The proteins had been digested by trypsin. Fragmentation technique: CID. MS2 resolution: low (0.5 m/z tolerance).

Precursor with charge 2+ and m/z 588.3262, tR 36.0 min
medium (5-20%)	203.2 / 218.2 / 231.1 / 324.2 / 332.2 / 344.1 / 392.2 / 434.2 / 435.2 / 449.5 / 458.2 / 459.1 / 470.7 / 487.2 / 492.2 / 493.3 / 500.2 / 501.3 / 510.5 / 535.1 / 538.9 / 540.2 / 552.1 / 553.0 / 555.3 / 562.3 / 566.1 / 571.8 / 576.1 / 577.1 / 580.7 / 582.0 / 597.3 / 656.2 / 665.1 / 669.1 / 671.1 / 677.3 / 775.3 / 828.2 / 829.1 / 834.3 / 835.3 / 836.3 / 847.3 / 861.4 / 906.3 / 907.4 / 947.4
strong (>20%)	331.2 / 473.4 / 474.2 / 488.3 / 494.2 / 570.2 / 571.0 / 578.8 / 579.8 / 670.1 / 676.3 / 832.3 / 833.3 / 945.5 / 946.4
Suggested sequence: VMIGVNQSSIK
Confidence: 0.99
Other candidates: nothing close
Calculated monoisotopic mass: 1174.6380 Da
Precursor mass error: -0.1 ppm
Bonds covered: 7 of 10
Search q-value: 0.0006
Fragment assignments: 473.4 (y9(2+)), 832.3 (y8), 945.5 (y9), 676.3 (y6), 231.1 (b2), 434.2 (y4), 203.2 (a2), 562.3 (y5), 677.3 (y6+i), 500.2 (b5), 344.1 (b3), 597.3 (b6-NH3), 538.9 (y10(2+)), 775.3 (y7)